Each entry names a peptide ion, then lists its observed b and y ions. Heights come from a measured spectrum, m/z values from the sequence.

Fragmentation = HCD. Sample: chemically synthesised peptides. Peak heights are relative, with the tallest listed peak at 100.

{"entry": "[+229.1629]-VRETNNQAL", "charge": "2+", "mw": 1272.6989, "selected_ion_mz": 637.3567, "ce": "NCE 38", "peaks": {"132.1019": [9.0, "y1"],"203.1390": [8.0, "y2"],"329.2386": [4.0, "b1"],"331.1976": [1.0, "y3"],"358.2186": [2.0, "b4(2+)"],"415.2401": [5.0, "b5(2+)"],"472.2616": [28.0, "b6(2+)"],"485.3397": [1.0, "b2"],"536.2908": [100.0, "b7(2+)"],"571.8094": [44.0, "b8(2+)"],"614.3823": [3.0, "b3"],"715.4300": [1.0, "b4"],"829.4730": [6.0, "b5"],"943.5159": [12.0, "b6"],"945.4749": [2.0, "y8"],"1071.5745": [5.0, "b7"],"1142.6116": [2.0, "b8"]}}

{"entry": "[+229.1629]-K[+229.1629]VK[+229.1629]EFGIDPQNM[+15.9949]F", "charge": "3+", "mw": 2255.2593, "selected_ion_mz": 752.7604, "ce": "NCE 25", "peaks": {"313.1216": [10.0, "y2"],"427.1646": [10.0, "y3"],"522.3809": [2.0, "b3(2+)"],"586.9022": [4.0, "b4(2+)"],"652.2759": [27.0, "y5"],"660.4363": [3.0, "b5(2+)"],"688.9471": [2.0, "b6(2+)"],"745.4891": [14.0, "b7(2+)"],"767.3029": [3.0, "y6"],"803.0026": [100.0, "b8(2+)"],"851.5290": [4.0, "b9(2+)"],"915.5582": [24.0, "b10(2+)"],"972.5797": [14.0, "b11(2+)"]}}

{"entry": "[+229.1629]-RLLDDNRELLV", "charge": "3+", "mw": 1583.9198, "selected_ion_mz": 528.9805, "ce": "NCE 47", "peaks": {"118.0863": [20.0, "y1"],"193.6393": [46.0, "b1(2+)"],"231.1703": [13.0, "y2"],"250.1813": [9.0, "b2(2+)"],"306.7234": [10.0, "b3(2+)"],"344.2544": [21.0, "y3"],"364.2368": [82.0, "b4(2+)"],"386.2713": [21.0, "b1"],"421.7503": [100.0, "b5(2+)"],"478.7718": [31.0, "b6(2+)"],"499.3554": [5.0, "b2"],"556.8223": [11.0, "b7(2+)"],"612.4395": [3.0, "b3"],"621.3436": [7.0, "b8(2+)"],"727.4664": [12.0, "b4"],"743.4410": [19.0, "y6"],"842.4933": [14.0, "b5"],"858.4680": [9.0, "y7"],"956.5363": [16.0, "b6"]}}

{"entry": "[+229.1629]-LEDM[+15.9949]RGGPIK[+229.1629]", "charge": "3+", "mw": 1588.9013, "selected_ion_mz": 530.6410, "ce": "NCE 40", "peaks": {"293.7099": [12.7, "y3(2+)"],"343.2543": [14.1, "b1"],"376.2757": [42.3, "y1"],"428.7820": [11.3, "y6(2+)"],"472.2969": [18.3, "b2"],"489.3598": [12.7, "y2"],"502.2997": [11.3, "y7(2+)"],"586.4125": [18.3, "y3"],"587.3238": [100.0, "b3"],"643.4340": [12.7, "y4"],"700.4555": [28.2, "y5"]}}

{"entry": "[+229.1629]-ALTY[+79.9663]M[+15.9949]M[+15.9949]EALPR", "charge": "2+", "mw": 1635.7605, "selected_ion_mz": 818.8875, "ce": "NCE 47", "peaks": {"175.1190": [41.0, "y1"],"272.1717": [72.0, "y2"],"301.2073": [100.0, "b1"],"385.2558": [14.0, "y3"],"414.2914": [49.0, "b2"],"456.2929": [43.0, "y4"],"515.3391": [37.0, "b3"],"585.3355": [12.0, "y5"],"758.3687": [20.0, "b4"],"905.4041": [2.0, "b5"]}}

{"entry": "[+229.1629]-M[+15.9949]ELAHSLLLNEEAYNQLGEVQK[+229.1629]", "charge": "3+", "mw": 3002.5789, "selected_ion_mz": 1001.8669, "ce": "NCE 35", "peaks": {"376.2757": [57.0, "y1"],"377.2056": [2.0, "b1"],"414.2178": [41.0, "b5(2+)"],"457.7338": [88.0, "b6(2+)"],"504.3343": [61.0, "y2"],"506.2482": [10.0, "b2"],"514.2758": [53.0, "b7(2+)"],"515.8083": [1.0, "y7(2+)"],"570.8179": [56.0, "b8(2+)"],"603.4027": [44.0, "y3"],"619.3323": [13.0, "b3"],"627.3599": [20.0, "b9(2+)"],"684.3813": [15.0, "b10(2+)"],"690.3694": [39.0, "b4"],"732.4453": [18.0, "y4"],"748.9026": [18.0, "b11(2+)"],"789.4668": [100.0, "y5"],"813.4240": [17.0, "b12(2+)"],"827.4283": [16.0, "b5"],"848.9425": [12.0, "b13(2+)"],"902.5508": [45.0, "y6"],"914.4603": [12.0, "b6"],"930.4742": [2.0, "b14(2+)"],"987.4956": [3.0, "b15(2+)"],"989.0281": [1.0, "y15(2+)"],"1027.5444": [12.0, "b7"],"1030.6094": [14.0, "y7"],"1140.6284": [13.0, "b8"],"1144.6523": [23.0, "y8"],"1253.7125": [7.0, "b9"],"1307.7157": [12.0, "y9"],"1367.7555": [2.0, "b10"],"1378.7528": [8.0, "y10"],"1507.7954": [5.0, "y11"],"1625.8406": [2.0, "b12"],"1636.8380": [2.0, "y12"],"1750.8809": [2.0, "y13"]}}

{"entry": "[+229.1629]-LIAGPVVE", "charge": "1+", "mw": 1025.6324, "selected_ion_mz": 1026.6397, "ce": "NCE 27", "peaks": {"343.2543": [37.0, "b1"],"443.2500": [6.0, "y4"],"456.3383": [79.0, "b2"],"500.2715": [4.0, "y5"],"527.3754": [100.0, "b3"],"571.3086": [4.0, "y6"],"584.3969": [66.0, "b4"],"681.4497": [4.0, "b5"],"684.3926": [11.0, "y7"],"780.5181": [54.0, "b6"],"879.5865": [95.0, "b7"]}}

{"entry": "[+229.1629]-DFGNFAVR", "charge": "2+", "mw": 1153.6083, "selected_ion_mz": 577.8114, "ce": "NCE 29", "peaks": {"175.1190": [100.0, "y1"],"274.1874": [5.0, "y2"],"345.1971": [46.0, "b1"],"492.2656": [9.0, "b2"],"549.2870": [6.0, "b3"],"606.3358": [3.0, "y5"],"663.3300": [45.0, "b4"],"810.4257": [62.0, "y7"],"881.4355": [49.0, "b6"],"980.5039": [28.0, "b7"]}}

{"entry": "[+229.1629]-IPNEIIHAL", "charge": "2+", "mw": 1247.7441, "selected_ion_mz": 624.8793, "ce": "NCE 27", "peaks": {"203.1390": [2.0, "y2"],"340.1979": [40.0, "y3"],"343.2543": [15.0, "b1"],"453.2820": [7.0, "y4"],"523.8134": [100.0, "b7(2+)"],"559.3320": [88.0, "b8(2+)"],"566.3661": [2.0, "y5"],"683.3926": [9.0, "b4"],"796.4766": [16.0, "b5"],"906.5043": [7.0, "y8"],"909.5607": [43.0, "b6"]}}

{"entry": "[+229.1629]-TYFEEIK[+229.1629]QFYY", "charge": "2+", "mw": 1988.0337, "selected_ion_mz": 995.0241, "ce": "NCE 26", "peaks": {"331.2179": [8.0, "b1"],"494.2812": [8.0, "b2"],"641.3496": [9.0, "b3"],"685.3920": [19.0, "b7(2+)"],"749.4213": [41.0, "b8(2+)"],"770.3922": [9.0, "b4"],"822.9555": [71.0, "b9(2+)"],"899.4348": [14.0, "b5"],"904.4872": [100.0, "b10(2+)"],"977.5294": [17.0, "y5"],"1012.5189": [13.0, "b6"],"1090.6134": [10.0, "y6"],"1219.6560": [10.0, "y7"],"1348.6986": [10.0, "y8"],"1369.7767": [6.0, "b7"],"1495.7671": [14.0, "y9"],"1658.8303": [13.0, "y10"]}}

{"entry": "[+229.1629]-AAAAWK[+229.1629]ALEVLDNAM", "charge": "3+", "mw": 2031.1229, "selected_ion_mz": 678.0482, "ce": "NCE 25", "peaks": {"150.0583": [9.9, "y1"],"221.0954": [7.4, "y2"],"335.1384": [6.2, "y3"],"450.1653": [4.9, "y4"],"529.3316": [28.4, "b6(2+)"],"563.2494": [4.9, "y5"],"564.8502": [25.9, "b7(2+)"],"621.3922": [43.2, "b8(2+)"],"685.9135": [85.2, "b9(2+)"],"735.4477": [100.0, "b10(2+)"],"791.9897": [37.0, "b11(2+)"],"849.5032": [42.0, "b12(2+)"],"906.5247": [25.9, "b13(2+)"],"942.0432": [19.8, "b14(2+)"]}}

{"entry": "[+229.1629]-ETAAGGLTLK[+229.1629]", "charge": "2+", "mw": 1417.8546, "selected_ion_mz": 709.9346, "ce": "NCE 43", "peaks": {"359.2128": [100.0, "b1"],"376.2757": [95.0, "y1"],"460.2605": [74.0, "b2"],"489.3598": [38.0, "y2"],"531.2976": [74.0, "b3"],"590.4075": [40.0, "y3"],"602.3347": [43.0, "b4"],"659.3562": [25.0, "b5"],"703.4915": [8.0, "y4"],"716.3776": [67.0, "b6"],"760.5130": [9.0, "y5"],"817.5345": [28.0, "y6"],"829.4617": [34.0, "b7"],"888.5716": [13.0, "y7"],"930.5094": [19.0, "b8"],"959.6087": [7.0, "y8"],"1043.5934": [6.0, "b9"],"1060.6564": [9.0, "y9"]}}

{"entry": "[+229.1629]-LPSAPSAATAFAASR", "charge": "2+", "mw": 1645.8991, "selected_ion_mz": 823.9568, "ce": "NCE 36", "peaks": {"175.1190": [11.0, "y1"],"262.1510": [2.0, "y2"],"333.1881": [3.0, "y3"],"343.2543": [100.0, "b1"],"404.2252": [4.0, "y4"],"440.3070": [3.0, "b2"],"525.2723": [4.0, "y11(2+)"],"527.3391": [10.0, "b3"],"551.2936": [3.0, "y5"],"560.7909": [1.0, "y12(2+)"],"598.3762": [14.0, "b4"],"622.3307": [4.0, "y6"],"652.8333": [2.0, "y14(2+)"],"723.3784": [5.0, "y7"],"782.4610": [2.0, "b6"],"794.4155": [4.0, "y8"],"853.4981": [3.0, "b7"],"865.4526": [4.0, "y9"],"924.5352": [2.0, "b8"],"952.4847": [4.0, "y10"],"1025.5829": [1.0, "b9"],"1049.5375": [24.0, "y11"],"1096.6200": [2.0, "b10"],"1120.5746": [4.0, "y12"],"1207.6066": [6.0, "y13"],"1304.6593": [57.0, "y14"]}}

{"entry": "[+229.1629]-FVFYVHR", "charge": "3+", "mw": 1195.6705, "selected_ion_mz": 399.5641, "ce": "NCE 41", "peaks": {"156.5926": [5.0, "y2(2+)"],"175.1190": [47.0, "y1"],"312.1779": [24.0, "y2"],"377.2386": [100.0, "b1"],"411.2463": [21.0, "y3"],"476.3070": [47.0, "b2"],"574.3096": [8.0, "y4"],"623.3754": [9.0, "b3"],"721.3780": [1.0, "y5"]}}